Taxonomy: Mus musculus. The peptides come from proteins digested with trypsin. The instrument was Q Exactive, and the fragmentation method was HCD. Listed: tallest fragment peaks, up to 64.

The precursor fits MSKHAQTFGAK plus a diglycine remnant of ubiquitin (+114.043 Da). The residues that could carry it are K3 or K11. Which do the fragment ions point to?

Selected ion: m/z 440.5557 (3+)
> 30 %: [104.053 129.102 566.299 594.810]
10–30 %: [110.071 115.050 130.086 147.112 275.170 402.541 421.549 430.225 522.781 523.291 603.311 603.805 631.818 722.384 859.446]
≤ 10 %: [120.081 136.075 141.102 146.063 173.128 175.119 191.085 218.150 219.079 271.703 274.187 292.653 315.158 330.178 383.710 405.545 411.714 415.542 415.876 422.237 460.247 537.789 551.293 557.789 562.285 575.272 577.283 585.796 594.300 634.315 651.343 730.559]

Take y1 at 147.112, y8²⁺ at 430.225 and y7 at 722.384: this evidence fits K3 and not K11. With the modification at K3, the peptide reads MSK(+114.04)HAQTFGAK.

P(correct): 99%
Annotation:
147.112 y1
218.150 y2
275.170 y3
422.237 y4
523.291 y5
651.343 y6
722.384 y7
859.446 y8
430.225 y8²⁺
551.293 y9²⁺
594.810 y10²⁺
219.079 b2
129.102 y1-H2O
130.086 y1-NH3
634.315 y6-NH3
585.796 y10-H2O²⁺
191.085 a2
330.178 int(SK(+114.04))
104.053 immonium M
110.071 immonium H
120.081 immonium F